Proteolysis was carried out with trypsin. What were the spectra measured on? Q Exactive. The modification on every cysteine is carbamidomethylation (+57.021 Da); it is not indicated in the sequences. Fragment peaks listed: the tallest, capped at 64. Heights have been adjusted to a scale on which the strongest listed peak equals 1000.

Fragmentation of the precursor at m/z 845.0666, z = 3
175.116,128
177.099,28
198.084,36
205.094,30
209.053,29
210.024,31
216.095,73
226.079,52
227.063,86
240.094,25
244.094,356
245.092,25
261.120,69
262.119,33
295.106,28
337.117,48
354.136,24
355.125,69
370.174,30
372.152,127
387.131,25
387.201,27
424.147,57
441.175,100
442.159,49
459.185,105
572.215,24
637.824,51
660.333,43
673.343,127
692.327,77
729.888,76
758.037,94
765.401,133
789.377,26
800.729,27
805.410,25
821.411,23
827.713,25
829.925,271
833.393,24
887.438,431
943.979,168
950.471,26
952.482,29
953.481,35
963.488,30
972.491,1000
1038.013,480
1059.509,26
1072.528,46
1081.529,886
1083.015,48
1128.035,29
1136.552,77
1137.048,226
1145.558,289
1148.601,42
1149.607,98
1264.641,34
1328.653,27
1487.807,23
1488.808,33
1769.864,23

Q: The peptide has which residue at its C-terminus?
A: R (arginine).

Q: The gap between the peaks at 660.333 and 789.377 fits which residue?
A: It works out to 129.044, which fits glutamate (E) (residue mass 129.043).

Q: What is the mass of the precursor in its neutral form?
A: By the relation M = (m/z − 1.00728) × 3, M is 2532.178 Da.

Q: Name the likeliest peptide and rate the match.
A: DQQSMGLDEAIASLREEATTPDR
Est. probability: 0.99
Other contenders: nothing close

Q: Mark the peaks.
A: {"b2": 244.09, "b3-NH3": 355.13, "y3-NH3": 370.17, "b3": 372.15, "y3": 387.20, "b4-H2O": 441.18, "b4-NH3": 442.16, "b4": 459.19, "b5-H2O": 572.22, "y11²⁺": 637.82, "y6": 660.33, "y12²⁺": 673.34, "y13²⁺": 729.89, "y14²⁺": 765.40, "y7": 789.38, "y15-NH3²⁺": 821.41, "y15²⁺": 829.93, "y16²⁺": 887.44, "y17²⁺": 943.98, "y18-H2O²⁺": 963.49, "y18²⁺": 972.49, "y19²⁺": 1038.01, "y20-H2O²⁺": 1072.53, "y20²⁺": 1081.53, "y21-H2O²⁺": 1136.55, "y21-NH3²⁺": 1137.05, "y21²⁺": 1145.56, "y12-NH3": 1328.65}

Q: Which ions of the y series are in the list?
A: y3, y6, y7, y11, y12, y13, y14, y15, y16, y17, y18, y19, y20 and y21.

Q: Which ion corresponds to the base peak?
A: The ion y18²⁺ accounts for m/z 972.491: the last 18 residues (GLDEAIASLREEATTPDR), charge 2+.